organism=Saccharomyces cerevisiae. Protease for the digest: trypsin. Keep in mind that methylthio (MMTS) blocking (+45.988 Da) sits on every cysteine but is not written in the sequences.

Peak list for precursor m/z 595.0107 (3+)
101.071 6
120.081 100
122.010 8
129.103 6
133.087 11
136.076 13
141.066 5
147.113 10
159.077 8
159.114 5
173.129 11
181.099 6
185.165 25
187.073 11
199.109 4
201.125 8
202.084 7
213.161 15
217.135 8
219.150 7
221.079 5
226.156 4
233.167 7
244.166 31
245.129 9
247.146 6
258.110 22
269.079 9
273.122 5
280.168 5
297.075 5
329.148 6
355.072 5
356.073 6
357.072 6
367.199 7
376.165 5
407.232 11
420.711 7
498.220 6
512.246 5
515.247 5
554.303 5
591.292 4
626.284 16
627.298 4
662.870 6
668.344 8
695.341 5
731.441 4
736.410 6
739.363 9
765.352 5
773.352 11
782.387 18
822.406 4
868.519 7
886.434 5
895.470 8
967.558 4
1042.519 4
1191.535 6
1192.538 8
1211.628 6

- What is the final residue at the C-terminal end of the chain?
  Lysine [K].

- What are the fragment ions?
  120.081 = Imm-F, 129.103 = y1-H2O, 147.113 = y1, 159.114 = y3++, 185.165 = a2, 213.161 = b2, 244.166 = y5++, 662.870 = y12++, 731.441 = y7, 736.410 = y13++, 868.519 = y8, 967.558 = y9, 1211.628 = y11

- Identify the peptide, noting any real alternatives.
  VIVFIDEVHMLLGLGK - 0.99

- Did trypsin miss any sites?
  None.

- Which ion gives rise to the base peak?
  m/z 120.081 represents Imm-F, namely the immonium ion of phenylalanine.

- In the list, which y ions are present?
  y1, y3, y5, y7, y8, y9, y11, y12 and y13.

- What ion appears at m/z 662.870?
  The signal at m/z 662.870 corresponds to y12++, namely the last 12 residues (IDEVHMLLGLGK), charge 2+.